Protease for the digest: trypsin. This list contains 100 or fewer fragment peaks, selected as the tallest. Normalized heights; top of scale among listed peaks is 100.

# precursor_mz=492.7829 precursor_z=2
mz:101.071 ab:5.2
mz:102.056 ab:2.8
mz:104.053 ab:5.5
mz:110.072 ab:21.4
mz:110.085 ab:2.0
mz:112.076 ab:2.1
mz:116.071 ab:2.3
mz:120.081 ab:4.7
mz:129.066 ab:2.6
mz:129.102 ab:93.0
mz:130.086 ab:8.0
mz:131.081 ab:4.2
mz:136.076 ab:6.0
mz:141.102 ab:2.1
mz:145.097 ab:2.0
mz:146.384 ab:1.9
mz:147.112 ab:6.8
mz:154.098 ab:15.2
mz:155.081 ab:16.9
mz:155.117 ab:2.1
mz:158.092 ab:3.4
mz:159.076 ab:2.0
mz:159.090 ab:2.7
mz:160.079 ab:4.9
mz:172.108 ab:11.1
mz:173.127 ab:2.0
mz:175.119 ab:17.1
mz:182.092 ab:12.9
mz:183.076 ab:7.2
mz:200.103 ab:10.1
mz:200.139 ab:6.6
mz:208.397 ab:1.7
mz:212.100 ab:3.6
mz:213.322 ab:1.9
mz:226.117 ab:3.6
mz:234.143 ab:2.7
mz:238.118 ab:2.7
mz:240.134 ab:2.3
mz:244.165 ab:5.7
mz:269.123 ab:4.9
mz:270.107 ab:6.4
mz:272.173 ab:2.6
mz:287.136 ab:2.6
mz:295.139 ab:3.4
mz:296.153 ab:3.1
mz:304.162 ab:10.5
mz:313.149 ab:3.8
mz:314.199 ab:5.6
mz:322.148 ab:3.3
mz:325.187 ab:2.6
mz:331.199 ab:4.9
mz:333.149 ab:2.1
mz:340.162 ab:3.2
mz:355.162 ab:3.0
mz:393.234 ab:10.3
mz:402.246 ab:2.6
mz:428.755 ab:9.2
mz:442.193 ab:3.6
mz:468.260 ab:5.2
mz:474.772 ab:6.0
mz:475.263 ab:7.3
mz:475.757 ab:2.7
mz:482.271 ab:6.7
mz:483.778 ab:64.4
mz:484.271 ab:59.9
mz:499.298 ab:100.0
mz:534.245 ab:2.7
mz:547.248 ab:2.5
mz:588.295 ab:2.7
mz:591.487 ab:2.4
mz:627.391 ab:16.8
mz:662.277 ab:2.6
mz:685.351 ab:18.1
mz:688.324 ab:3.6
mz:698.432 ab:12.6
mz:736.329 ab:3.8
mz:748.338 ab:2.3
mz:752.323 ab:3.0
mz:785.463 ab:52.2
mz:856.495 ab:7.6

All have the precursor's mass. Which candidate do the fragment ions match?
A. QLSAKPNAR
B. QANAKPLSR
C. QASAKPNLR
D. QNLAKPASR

QASAKPNLR, option C.

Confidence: confident, 99%
Ions assigned: [(175.119, "y1"), (402.246, "y3"), (499.298, "y4"), (627.391, "y5"), (314.199, "y5++"), (698.432, "y6"), (785.463, "y7"), (393.234, "y7++"), (856.495, "y8"), (428.755, "y8++"), (200.103, "b2"), (287.136, "b3"), (158.092, "y1-NH3"), (482.271, "y4-NH3"), (182.092, "b2-H2O"), (183.076, "b2-NH3"), (269.123, "b3-H2O"), (270.107, "b3-NH3"), (340.162, "b4-H2O"), (468.260, "b5-H2O"), (101.071, "a1"), (172.108, "a2"), (483.778, "prec-H2O++"), (484.271, "prec-NH3++"), (131.081, "int AS-CO"), (159.076, "int AS"), (200.139, "int AK"), (325.187, "int PNL")]